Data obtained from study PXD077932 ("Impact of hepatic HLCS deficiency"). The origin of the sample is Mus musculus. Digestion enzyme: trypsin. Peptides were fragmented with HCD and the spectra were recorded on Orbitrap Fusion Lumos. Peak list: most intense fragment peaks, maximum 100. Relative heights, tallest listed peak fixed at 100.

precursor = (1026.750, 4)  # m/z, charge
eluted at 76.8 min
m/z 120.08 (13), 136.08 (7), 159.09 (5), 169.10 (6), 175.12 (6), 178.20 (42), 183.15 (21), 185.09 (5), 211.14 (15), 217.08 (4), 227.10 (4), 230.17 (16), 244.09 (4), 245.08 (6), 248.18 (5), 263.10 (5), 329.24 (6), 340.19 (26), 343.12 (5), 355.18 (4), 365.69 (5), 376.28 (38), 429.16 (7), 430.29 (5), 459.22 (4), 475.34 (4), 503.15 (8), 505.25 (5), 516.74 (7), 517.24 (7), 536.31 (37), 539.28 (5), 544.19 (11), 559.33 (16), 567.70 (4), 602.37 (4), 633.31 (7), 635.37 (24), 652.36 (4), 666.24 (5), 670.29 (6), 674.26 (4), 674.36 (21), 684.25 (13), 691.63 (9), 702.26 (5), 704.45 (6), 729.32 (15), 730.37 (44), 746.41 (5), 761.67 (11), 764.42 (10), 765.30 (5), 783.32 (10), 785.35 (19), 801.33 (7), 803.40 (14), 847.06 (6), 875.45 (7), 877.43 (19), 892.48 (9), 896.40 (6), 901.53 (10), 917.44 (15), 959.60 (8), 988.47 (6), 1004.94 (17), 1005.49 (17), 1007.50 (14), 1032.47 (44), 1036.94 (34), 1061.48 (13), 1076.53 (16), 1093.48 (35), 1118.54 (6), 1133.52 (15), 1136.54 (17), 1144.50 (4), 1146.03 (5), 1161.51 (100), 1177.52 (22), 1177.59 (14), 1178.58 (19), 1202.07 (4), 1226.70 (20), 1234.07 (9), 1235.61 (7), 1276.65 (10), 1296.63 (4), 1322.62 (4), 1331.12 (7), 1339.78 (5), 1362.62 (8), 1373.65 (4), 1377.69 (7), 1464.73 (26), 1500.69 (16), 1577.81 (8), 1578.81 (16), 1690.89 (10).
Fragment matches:
Imm-F 120.08
y1+ 175.12
cleaved tag 230.17
b1+ 329.24
internal EPI 340.19
y7++ 365.69
internal PSED 429.16
b2+ 430.29
y4+ 505.25
internal PSEDD 544.19
b3+ 559.33
y6+ 633.31
b4+ 674.36
y7+ 730.37
b5+ 803.40
y8+ 877.43
b6+ 917.44
y9-NH3+ 988.47
y9+ 1005.49
b7+ 1032.47
y10+ 1076.53
a8+ 1133.52
b8+ 1161.51
y11+ 1177.59
y11+ 13C 1178.58
y12+ 1276.65
y13+ 1377.69
y14+ 1464.73
b11+ 1500.69
y15+ 1577.81
y16+ 1690.89
Best match: [+229.1629]-VTEDENDEPIEIPSEDDGTVLLSTVTAQFPGAC[+57.0215]GLR, 99%
Mods: a TMT 6/10/11-plex tag on the N-terminus and carbamidomethylation on C33
Molecular formula: C172[13C]4H280N43[15N]O66S
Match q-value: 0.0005
Protein: TAR DNA-binding protein 43 (Tardbp, Q921F2)